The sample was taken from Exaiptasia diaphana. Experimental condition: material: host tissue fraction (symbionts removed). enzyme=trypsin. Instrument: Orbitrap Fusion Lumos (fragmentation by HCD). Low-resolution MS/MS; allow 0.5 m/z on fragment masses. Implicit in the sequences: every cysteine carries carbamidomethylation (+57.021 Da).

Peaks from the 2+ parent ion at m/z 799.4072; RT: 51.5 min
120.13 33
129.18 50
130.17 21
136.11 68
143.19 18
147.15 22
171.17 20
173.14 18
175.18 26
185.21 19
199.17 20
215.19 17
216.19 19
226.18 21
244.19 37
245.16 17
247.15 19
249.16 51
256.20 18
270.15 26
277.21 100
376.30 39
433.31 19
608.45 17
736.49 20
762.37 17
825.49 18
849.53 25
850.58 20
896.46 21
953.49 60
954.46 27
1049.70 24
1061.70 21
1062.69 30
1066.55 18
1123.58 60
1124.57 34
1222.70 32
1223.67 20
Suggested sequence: IYVVGIGAYDEEAAK 99%
PTMs: none
Precursor mass error: -2.3 ppm
Explained intensity: 53%
Order not shown by the fragments: I1-Y2, Y9-A14
Explained peaks:
277.21	b2
136.11	immonium Y
953.49	y9
1123.58	y11
249.16	a2
129.18	y1-H2O
376.30	b3
1124.57	y11 isotope
1222.70	y12
954.46	y9 isotope
147.15	y1
896.46	y8
1223.67	y12 isotope
1066.55	y10
825.49	y7